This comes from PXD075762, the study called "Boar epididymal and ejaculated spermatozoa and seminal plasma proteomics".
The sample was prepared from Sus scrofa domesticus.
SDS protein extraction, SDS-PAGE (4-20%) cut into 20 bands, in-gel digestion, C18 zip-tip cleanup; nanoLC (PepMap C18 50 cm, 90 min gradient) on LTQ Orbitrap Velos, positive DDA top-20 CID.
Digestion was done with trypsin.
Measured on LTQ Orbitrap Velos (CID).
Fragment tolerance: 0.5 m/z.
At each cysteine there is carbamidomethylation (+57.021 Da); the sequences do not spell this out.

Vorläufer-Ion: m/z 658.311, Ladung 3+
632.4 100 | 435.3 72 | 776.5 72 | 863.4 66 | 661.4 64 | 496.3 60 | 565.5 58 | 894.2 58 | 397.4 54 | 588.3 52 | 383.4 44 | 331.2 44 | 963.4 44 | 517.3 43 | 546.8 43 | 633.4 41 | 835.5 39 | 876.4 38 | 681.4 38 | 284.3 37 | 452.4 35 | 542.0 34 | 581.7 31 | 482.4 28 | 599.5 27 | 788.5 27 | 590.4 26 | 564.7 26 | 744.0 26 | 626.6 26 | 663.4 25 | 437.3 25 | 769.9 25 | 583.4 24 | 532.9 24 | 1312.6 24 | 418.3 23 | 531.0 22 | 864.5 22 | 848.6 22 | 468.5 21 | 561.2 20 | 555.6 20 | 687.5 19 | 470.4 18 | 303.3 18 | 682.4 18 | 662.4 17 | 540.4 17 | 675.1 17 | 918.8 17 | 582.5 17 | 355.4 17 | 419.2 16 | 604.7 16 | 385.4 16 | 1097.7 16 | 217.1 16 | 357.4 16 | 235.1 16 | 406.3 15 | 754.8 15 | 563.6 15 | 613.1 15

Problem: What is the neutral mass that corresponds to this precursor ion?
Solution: 1971.911 Da, which is the difference m/z − 1.00728 multiplied by 3.

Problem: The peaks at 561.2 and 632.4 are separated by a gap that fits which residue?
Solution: A gap of 71.2 fits alanine (A), residue mass 71.0.

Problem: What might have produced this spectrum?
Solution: FRQEAPFSFSDPEPYR
Probability correct: 0.99

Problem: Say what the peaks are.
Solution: y5++ (331.2); y3-NH3 (418.3); y3 (435.3); b8++ (482.4); y9-H2O++ (540.4); b4 (561.2); b10-H2O++ (590.4); b10++ (599.5); b5 (632.4); b5 isotope (633.4); y5 (661.4); y5 isotope (662.4); b13++ (769.9); y6 (776.5); y14++ (835.5); y7 (863.4); y7 isotope (864.5); b7 (876.4); b8 (963.4); b11 (1312.6)

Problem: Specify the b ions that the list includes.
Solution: b4, b5, b7, b8, b10, b11 and b13.